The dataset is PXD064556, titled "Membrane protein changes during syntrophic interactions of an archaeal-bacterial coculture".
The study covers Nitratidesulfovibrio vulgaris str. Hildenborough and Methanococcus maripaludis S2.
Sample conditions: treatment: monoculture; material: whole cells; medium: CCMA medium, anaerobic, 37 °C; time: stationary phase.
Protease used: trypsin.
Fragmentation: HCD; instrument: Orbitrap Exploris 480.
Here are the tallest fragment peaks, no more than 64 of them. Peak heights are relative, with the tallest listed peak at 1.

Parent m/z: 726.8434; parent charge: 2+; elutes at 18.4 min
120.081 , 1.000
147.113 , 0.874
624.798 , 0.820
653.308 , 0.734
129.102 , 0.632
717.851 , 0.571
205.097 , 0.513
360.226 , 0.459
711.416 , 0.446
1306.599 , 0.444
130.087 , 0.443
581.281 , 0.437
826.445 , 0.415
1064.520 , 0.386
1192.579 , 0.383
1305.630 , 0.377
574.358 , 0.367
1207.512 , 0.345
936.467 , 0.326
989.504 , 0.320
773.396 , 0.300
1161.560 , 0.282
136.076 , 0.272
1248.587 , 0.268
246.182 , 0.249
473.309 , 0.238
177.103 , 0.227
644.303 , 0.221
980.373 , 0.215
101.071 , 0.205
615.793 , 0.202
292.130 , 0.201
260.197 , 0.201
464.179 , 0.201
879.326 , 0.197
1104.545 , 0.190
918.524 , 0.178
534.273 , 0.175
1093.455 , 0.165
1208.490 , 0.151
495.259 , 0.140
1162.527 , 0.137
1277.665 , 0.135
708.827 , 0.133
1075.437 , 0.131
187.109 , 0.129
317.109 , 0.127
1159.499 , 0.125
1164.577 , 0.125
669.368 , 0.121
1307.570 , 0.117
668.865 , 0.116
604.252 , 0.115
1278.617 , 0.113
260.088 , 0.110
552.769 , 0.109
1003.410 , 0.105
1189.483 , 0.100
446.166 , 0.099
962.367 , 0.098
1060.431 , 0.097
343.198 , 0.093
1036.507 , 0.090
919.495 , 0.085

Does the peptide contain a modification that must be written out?
No, there is none to report.

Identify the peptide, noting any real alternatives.
FGSGDYDHTINVK - secure, 99%

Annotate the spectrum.
F immonium (120.081) | y_1-H2O (129.102) | y_1-NH3 (130.087) | Y immonium (136.076) | y_1 (147.113) | a_2 (177.103) | b_2 (205.097) | y_2 (246.182) | SGD internal (260.088) | b_3 (292.130) | GSGD internal (317.109) | y_3-NH3 (343.198) | y_3 (360.226) | b_5-H2O (446.166) | b_5 (464.179) | y_4 (473.309) | y_8++ (495.259) | y_9++ (552.769) | y_5 (574.358) | y_10++ (581.281) | b_11++ (604.252) | y_11-H2O++ (615.793) | y_11++ (624.798) | y_12-H2O++ (644.303) | y_12++ (653.308) | y_6 (711.416) | y_7 (826.445) | b_8 (879.326) | b_9-H2O (962.367) | b_9 (980.373) | y_8 (989.504) | b_10-H2O (1075.437) | b_10 (1093.455) | y_9 (1104.545) | y_10 (1161.560) | b_11-H2O (1189.483) | b_11 (1207.512) | y_11 (1248.587)

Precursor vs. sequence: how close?
The m/z should be 726.8413 in theory, so the error is +2.8 ppm.